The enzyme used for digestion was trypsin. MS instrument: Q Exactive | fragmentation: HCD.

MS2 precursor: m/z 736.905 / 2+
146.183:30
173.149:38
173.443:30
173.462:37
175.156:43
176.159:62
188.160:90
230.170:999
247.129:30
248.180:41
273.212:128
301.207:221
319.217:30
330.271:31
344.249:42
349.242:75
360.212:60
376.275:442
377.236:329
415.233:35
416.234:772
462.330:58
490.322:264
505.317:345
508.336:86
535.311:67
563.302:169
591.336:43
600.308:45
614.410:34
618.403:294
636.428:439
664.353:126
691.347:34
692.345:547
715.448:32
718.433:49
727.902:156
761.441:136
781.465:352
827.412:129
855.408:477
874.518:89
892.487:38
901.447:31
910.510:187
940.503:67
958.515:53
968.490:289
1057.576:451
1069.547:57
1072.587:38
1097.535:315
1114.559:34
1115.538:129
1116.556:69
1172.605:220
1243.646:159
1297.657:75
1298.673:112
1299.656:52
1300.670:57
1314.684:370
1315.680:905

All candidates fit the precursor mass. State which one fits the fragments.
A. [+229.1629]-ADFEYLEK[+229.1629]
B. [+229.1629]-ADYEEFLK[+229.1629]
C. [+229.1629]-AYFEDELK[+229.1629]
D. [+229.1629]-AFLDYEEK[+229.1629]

A fits best. Matching b and y ions: 14 for A, 7 for B, 6 for C and 6 for D.

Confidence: confident, 99%
Fragment annotation:
376.28: y1
505.32: y2
618.40: y3
781.47: y4
910.51: y5
1057.58: y6
1172.61: y7
301.21: b1
416.23: b2
563.30: b3
692.35: b4
855.41: b5
968.49: b6
1097.54: b7
273.21: a1
535.31: a3
664.35: a4
827.41: a5
940.50: a6
1069.55: a7
727.90: prec-H2O²⁺
230.17: cleaved tag